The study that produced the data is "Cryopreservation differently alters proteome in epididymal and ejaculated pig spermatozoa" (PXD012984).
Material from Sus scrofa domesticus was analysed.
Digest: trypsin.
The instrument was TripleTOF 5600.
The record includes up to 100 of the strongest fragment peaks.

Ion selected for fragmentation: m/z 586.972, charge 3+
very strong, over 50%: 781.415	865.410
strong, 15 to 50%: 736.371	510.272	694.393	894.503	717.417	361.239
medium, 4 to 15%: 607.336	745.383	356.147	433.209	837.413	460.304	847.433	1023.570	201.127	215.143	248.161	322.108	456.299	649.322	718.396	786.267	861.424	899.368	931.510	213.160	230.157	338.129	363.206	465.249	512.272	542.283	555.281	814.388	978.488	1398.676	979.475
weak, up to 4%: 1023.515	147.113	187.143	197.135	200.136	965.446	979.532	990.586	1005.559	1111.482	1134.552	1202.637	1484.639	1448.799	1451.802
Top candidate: KAFYPEEISSM[Oxidation]VLTK
Assignment confidence: almost certain, 99%
Molecular formula: C80H127N17O25S
Share of listed intensity explained: 70%
Bond coverage: 11 of 14
Measured neutral mass: 1757.894 Da
Fragment assignments:
* 147.11 = y1
* 200.14 = b2
* 213.16 = internal-VL
* 248.16 = y2
* 322.11 = internal-SSM[Oxidation]
* 356.15 = internal-PEE
* 361.24 = y3
* 433.21 = b7++
* 460.30 = y4
* 510.27 = b4
* 512.27 = y9++
* 607.34 = b5
* 694.39 = y6
* 717.42 = y7-CH4SO
* 736.37 = b6
* 781.42 = y7
* 837.41 = a7
* 865.41 = b7
* 894.50 = y8
* 978.49 = b8
* 1134.55 = b10-H2O
* 1398.68 = b12